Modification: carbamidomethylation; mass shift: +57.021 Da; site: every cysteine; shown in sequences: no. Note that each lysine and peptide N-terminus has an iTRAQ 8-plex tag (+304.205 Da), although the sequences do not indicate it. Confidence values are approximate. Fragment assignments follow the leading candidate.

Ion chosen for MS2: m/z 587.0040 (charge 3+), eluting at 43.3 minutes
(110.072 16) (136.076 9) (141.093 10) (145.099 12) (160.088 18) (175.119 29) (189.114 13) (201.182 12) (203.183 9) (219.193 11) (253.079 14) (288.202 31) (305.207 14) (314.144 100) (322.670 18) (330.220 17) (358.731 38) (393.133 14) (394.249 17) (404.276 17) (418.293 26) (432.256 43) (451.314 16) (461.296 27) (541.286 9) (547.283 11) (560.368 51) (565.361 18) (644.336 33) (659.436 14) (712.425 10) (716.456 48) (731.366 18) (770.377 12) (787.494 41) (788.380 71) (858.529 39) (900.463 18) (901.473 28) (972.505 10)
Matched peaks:
175.119	y1 +R
432.256	y4 +ASV
547.283	y5 +D
644.336	y6 +P
322.670	y6^2
731.366	y7 +S
788.380	y8 +G
901.473	y9 +L
972.505	y10 +A
404.276	b1 +V
461.296	b2 +G
560.368	b3 +V
659.436	b4 +V
716.456	b5 +G
787.494	b6 +A
858.529	b7 +A
770.377	y8-H2O
Possible identities:
* VGVVGAALGSPDASVR | secure, 99%
Modifications: only the fixed ones | Chemical formula: C69[13C]7H131N22[15N]O24 | Theoretical neutral mass: 1757.9943 Da | Mass error: -2.3 ppm | Share of listed intensity explained: 53% | Backbone bonds with an ion: 13 of 15 | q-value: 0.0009 | Precursor neutral mass: 1757.990 Da | Order taken from the database: A13-V15

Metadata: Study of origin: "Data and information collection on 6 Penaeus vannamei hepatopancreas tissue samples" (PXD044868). The specimen is from Penaeus vannamei. Experimental condition: material: hepatopancreas; treatment: white spot syndrome virus infection; time: 12 h post infection. Digestion of the proteins employed trypsin. Instrument = Q Exactive HF.